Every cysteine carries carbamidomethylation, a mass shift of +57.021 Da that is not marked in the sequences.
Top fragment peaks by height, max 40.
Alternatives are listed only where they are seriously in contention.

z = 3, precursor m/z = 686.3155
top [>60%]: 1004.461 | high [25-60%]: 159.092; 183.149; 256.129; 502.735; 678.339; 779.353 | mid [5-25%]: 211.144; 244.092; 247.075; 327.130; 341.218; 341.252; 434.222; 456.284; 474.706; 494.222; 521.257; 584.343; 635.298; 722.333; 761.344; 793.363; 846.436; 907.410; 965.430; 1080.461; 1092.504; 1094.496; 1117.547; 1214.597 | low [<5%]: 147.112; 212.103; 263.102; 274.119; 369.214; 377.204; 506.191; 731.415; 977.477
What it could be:
  KLVDQFDMDWGSNSGTEK	secure, 99%
Formula: C88H133N23O32S
Precursor mass error: +1.9 ppm
Share of listed intensity explained: 47%
Protein: diguanylate cyclase (B9G79_11600, A0A1Z3N9L6)
Protein positions: 7-24
Order not shown by the fragments: K1-V3, T16-E17
Peak identities: y1 = 147.112 | immonium W = 159.092 | internal DQ = 244.092 | internal DM = 247.075 | internal FD = 263.102 | b3 = 341.252 | y3 = 377.204 | y4 = 434.222 | b4 = 456.284 | y9-NH3²⁺ = 474.706 | internal DQFD = 506.191 | y5 = 521.257 | b5 = 584.343 | y6 = 635.298 | y7 = 722.333 | b6 = 731.415 | y8-H2O = 761.344 | y8 = 779.353 | b7 = 846.436 | y9 = 965.430 | b8 = 977.477 | y10 = 1080.461 | b9 = 1092.504

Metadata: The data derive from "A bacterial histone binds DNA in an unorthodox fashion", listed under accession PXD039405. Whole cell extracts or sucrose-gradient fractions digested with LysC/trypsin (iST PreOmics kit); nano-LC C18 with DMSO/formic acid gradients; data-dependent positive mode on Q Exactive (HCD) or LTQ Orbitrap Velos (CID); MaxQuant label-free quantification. Sample conditions: organism: Bdellovibrio bacteriovorus; material: cells; extract: whole cell extract; method: Q Exactive, HCD, 120 min gradient. The digesting enzyme was trypsin. The fragments were produced by HCD.